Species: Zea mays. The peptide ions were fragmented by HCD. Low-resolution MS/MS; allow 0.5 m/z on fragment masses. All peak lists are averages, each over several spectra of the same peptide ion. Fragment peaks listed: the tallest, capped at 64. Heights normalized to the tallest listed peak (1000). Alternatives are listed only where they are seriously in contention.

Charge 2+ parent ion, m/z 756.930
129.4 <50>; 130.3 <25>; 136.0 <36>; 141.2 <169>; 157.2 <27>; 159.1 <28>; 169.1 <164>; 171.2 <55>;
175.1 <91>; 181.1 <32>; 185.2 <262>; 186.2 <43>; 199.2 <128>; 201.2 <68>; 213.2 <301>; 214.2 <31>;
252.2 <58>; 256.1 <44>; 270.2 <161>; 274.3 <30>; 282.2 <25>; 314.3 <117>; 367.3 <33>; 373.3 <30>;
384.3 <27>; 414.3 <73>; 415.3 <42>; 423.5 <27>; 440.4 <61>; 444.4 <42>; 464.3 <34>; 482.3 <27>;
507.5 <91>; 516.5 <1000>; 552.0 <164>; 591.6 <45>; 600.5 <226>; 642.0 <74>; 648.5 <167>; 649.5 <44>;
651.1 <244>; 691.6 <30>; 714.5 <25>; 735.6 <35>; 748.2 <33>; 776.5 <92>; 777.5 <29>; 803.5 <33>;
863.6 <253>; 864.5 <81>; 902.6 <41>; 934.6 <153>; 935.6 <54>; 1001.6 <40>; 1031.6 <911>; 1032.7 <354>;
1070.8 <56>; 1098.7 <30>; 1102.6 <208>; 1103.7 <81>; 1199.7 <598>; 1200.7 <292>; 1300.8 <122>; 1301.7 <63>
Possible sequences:
#1 IVTPAPASQGFAVVR [99%]
Modifications: none; Calculated monoisotopic mass: 1511.8460 Da; Intensity explained: 78%; Bond coverage: 12 of 14; Order not shown by the fragments: I1-V2, G10-F11
Identified fragments:
129.4 <50> "?"; 130.3 <25> "?"; 136.0 <36> "?"; 141.2 <169> "?"; 157.2 <27> "y1-H2O"; 159.1 <28> "?"; 169.1 <164> "?"; 171.2 <55> "?";
175.1 <91> "y1"; 181.1 <32> "?"; 185.2 <262> "a2"; 186.2 <43> "?"; 199.2 <128> "?"; 201.2 <68> "?"; 213.2 <301> "b2"; 214.2 <31> "?";
252.2 <58> "?"; 256.1 <44> "?"; 270.2 <161> "?"; 274.3 <30> "y2"; 282.2 <25> "?"; 314.3 <117> "b3"; 367.3 <33> "?"; 373.3 <30> "y3";
384.3 <27> "?"; 414.3 <73> "?"; 415.3 <42> "?"; 423.5 <27> "?"; 440.4 <61> "?"; 444.4 <42> "y4"; 464.3 <34> "b5-H2O"; 482.3 <27> "b5";
507.5 <91> "y10-H2O(2+)"; 516.5 <1000> "y10(2+)"; 552.0 <164> "y11(2+)"; 591.6 <45> "?"; 600.5 <226> "y12(2+)"; 642.0 <74> "?"; 648.5 <167> "y6"; 649.5 <44> "y6 M+1";
651.1 <244> "y13(2+)"; 691.6 <30> "?"; 714.5 <25> "?"; 735.6 <35> "?"; 748.2 <33> "precursor-H2O(2+)"; 776.5 <92> "y7"; 777.5 <29> "y7 M+1"; 803.5 <33> "?";
863.6 <253> "y8"; 864.5 <81> "y8 M+1"; 902.6 <41> "?"; 934.6 <153> "y9"; 935.6 <54> "y9 M+1"; 1001.6 <40> "?"; 1031.6 <911> "y10"; 1032.7 <354> "y10 M+1";
1070.8 <56> "?"; 1098.7 <30> "?"; 1102.6 <208> "y11"; 1103.7 <81> "y11 M+1"; 1199.7 <598> "y12"; 1200.7 <292> "y12 M+1"; 1300.8 <122> "y13"; 1301.7 <63> "y13 M+1"